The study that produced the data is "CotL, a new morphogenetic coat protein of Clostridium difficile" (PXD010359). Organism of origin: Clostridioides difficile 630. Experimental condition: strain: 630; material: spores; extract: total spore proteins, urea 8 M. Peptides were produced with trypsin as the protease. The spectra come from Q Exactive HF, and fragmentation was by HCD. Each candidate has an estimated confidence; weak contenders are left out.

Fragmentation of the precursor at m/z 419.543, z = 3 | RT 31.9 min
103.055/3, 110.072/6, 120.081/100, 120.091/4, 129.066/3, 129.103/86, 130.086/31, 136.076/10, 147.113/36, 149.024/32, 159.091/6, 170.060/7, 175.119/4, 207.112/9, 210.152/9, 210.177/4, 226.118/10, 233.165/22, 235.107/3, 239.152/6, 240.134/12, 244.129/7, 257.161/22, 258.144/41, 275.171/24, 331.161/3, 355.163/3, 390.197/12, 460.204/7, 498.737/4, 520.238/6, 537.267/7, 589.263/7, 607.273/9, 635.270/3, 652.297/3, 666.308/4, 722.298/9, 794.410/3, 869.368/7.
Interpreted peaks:
120.081 F immonium
129.103 y1-H2O
130.086 y1-NH3
147.113 y1
207.112 int FS-CO
233.165 a2
235.107 int FS
244.129 int DK
257.161 y2-H2O
258.144 y2-NH3
275.171 y2
331.161 int SDK
390.197 y3
460.204 int SDKE
498.737 y8(2+)
520.238 y4-NH3
537.267 y4
666.308 y5
794.410 y6
Match: IFSDKEFN[Deamidated]QK
Probability correct: 99%
Competing matches: none found
Bond coverage: 7 of 9
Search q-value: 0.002
Protein: Threonine synthase (thrC, Q185Q9)
Protein positions: 204-213
Protein's organism: Clostridioides difficile
Measured neutral mass: 1255.607 Da